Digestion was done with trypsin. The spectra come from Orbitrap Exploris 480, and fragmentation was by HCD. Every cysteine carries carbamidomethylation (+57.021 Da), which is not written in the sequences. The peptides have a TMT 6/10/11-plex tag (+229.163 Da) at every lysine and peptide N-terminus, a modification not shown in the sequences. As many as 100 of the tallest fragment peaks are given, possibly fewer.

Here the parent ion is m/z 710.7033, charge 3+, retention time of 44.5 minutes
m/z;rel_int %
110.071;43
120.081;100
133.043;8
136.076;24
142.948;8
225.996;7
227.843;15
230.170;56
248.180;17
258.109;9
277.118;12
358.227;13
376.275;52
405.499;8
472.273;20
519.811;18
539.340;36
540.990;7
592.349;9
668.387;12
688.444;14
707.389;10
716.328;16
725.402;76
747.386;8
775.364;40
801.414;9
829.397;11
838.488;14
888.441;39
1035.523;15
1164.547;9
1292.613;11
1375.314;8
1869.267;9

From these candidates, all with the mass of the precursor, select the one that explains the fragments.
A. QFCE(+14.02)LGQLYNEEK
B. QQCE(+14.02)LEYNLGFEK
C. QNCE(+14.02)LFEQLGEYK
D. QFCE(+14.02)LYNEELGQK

C

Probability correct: 90%
Matched peaks:
376.275  y1
539.340  y2
668.387  y3
725.402  y4
838.488  y5
358.227  b1
472.273  b2
775.364  b4
888.441  b5
1035.523  b6
1164.547  b7
1292.613  b8
707.389  y4-H2O
258.109  internal EQ
277.118  internal FE
120.081  imm F
133.043  imm C(cam)
136.076  imm Y
230.170  whole tag